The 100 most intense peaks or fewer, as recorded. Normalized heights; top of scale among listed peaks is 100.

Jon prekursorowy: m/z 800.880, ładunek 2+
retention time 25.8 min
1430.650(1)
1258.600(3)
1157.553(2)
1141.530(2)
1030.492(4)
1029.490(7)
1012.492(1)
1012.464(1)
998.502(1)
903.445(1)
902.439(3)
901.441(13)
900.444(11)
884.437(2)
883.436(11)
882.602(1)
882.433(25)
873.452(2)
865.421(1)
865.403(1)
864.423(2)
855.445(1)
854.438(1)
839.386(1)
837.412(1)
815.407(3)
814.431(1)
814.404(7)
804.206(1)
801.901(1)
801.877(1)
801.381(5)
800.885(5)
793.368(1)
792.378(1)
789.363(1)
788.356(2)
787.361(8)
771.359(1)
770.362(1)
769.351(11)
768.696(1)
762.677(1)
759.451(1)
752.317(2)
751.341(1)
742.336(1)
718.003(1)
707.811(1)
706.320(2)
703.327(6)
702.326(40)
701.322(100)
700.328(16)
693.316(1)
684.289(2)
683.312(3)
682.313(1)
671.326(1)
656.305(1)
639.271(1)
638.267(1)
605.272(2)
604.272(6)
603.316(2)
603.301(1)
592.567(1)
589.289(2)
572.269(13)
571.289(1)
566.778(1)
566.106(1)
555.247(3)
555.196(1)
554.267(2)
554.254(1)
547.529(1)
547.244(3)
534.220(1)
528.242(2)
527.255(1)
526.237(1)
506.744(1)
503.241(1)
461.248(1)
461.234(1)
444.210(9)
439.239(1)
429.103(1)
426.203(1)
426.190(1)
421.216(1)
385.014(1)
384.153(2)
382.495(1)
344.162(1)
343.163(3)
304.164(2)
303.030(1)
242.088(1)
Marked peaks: 304.164 is y2 +ER | 547.244 is y4 +NE | 604.272 is y5 +G | 701.322 is y6 +P | 814.404 is y7 +I | 901.441 is y8 +S | 1029.490 is y9 +Q | 1157.553 is y10 +Q | 1258.600 is y11 +T | 1430.650 is y13 +GD | 343.163 is b3 +(cam)-LGD | 444.210 is b4 +T | 572.269 is b5 +Q | 700.328 is b6 +Q | 787.361 is b7 +S | 900.444 is b8 +I | 684.289 is y6-NH3 | 1012.464 is y9-NH3 | 506.744 is y9-NH3++ | 426.203 is b4-H2O | 554.254 is b5-H2O | 555.247 is b5-NH3 | 682.313 is b6-H2O | 769.351 is b7-H2O | 882.433 is b8-H2O | 792.378 is p-NH3++ | 800.885 is p++ | 605.272 is y5 isotope | 702.326 is y6 isotope | 703.327 is y6 2nd isotope | 770.362 is b7-H2O isotope | 801.381 is p++ isotope | 801.877 is p++ 2nd isotope | 815.407 is y7 isotope | 883.436 is b8-H2O isotope | 884.437 is b8-H2O 2nd isotope | 902.439 is y8 isotope | 903.445 is y8 2nd isotope | 1030.492 is y9 isotope
Possible peptides:
- (cam)-LGDTQQSIPGNEER	65%

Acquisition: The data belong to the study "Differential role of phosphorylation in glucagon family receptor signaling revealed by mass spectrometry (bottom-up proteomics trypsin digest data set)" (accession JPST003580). Sample: Homo sapiens. Recorded for this sample: strain: FreeStyle 293-F; material: cells; treatment: vehicle (DMSO); time: 10 min. Proteolytic enzyme: trypsin.